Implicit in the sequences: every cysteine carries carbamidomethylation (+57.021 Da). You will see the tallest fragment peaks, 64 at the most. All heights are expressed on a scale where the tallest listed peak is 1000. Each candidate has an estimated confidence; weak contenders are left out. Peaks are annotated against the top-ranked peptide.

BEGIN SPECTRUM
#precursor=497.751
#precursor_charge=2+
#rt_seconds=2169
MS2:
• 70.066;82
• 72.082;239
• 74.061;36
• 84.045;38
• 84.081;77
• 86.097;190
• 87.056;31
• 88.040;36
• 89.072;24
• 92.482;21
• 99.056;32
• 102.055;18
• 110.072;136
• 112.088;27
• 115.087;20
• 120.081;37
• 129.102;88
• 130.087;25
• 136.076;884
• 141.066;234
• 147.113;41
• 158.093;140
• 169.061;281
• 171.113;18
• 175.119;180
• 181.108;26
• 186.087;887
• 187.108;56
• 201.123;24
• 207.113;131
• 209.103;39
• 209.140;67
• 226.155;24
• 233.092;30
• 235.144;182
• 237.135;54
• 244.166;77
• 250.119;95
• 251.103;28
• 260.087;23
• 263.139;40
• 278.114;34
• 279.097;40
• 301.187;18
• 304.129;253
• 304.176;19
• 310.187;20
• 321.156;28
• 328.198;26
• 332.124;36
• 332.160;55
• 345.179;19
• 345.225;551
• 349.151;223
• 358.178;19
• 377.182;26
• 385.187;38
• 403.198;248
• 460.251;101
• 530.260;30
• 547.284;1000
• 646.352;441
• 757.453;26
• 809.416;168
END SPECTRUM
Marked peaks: [(175.12, "y1"), (345.23, "y3"), (460.25, "y4"), (547.28, "y5"), (646.35, "y6"), (809.42, "y7"), (186.09, "b2"), (349.15, "b3"), (328.20, "y3-NH3"), (530.26, "y5-NH3"), (169.06, "b2-NH3"), (332.12, "b3-NH3"), (158.09, "a2"), (321.16, "a3"), (171.11, "int GL"), (187.11, "int VS"), (235.14, "int YV-CO"), (250.12, "int NY-CO"), (260.09, "int SN[+0.9840]G"), (263.14, "int YV"), (278.11, "int NY"), (377.18, "int NYV"), (72.08, "Imm-V"), (86.10, "Imm-L/I"), (87.06, "Imm-N"), (112.09, "Imm-R-NH3"), (136.08, "Imm-Y")]
Suggested sequence: ANYVSN[+0.9840]GLR
Assignment confidence: 99%
Chemical formula: C42H67N13O15
Theoretical neutral mass: 993.4880 Da
Matched intensity: 73%
Bond coverage: 6 of 8
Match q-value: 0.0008
Observed mass: 993.487 Da

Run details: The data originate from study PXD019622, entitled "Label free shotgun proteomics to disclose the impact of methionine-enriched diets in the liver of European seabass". The sample analysed here came from Dicentrarchus labrax. Sample details: material: liver; time: 85 days of feeding. Enzyme: trypsin. Acquisition was done on Q Exactive.